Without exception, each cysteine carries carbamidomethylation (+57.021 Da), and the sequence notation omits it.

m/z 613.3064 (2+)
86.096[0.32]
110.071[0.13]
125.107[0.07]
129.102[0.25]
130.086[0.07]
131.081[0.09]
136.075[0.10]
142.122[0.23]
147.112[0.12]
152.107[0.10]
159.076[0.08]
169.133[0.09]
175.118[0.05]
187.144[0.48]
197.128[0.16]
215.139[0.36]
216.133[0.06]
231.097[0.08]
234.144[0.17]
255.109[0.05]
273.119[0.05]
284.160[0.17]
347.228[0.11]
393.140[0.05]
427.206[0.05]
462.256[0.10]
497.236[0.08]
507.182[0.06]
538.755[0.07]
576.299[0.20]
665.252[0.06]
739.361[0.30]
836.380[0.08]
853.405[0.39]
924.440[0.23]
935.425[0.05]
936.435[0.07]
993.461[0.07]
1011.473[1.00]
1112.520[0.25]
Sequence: LTSANYNDISK (confidence 0.99)
Calculated monoisotopic mass: 1224.5986 Da
Intensity explained: 84%
Neutral mass: 1224.598 Da
Order not shown by the fragments: none
Annotated peaks:
y9 1011.473
a2 187.144
y7 853.405
b2 215.139
immonium L/I 86.096
y6 739.361
y10 1112.520
y1-H2O 129.102
y8 924.440
y5 576.299
y2 234.144
b3-H2O 284.160
b2-H2O 197.128
y1 147.112
y3 347.228
immonium Y 136.075
y4 462.256
int. SA-CO 131.081
y7-NH3 836.380
int. SA 159.076
y9-H2O^2+ 497.236
y1-NH3 130.086
y9-H2O 993.461
y2-H2O 216.133
int. NYND 507.182
int. SAN-H2O 255.109
int. SAN 273.119
int. YND 393.140
y7^2+ 427.206

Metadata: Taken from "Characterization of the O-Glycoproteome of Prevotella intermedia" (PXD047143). Sampled organism(s): Prevotella intermedia ATCC 25611 = DSM 20706. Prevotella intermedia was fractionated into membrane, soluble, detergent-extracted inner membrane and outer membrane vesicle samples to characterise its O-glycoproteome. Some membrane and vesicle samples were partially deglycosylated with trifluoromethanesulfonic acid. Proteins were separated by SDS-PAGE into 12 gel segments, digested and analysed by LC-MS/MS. Experimental condition: strain: ATCC 25611. Enzyme: trypsin. Mass spectrometer used: Orbitrap Fusion Lumos.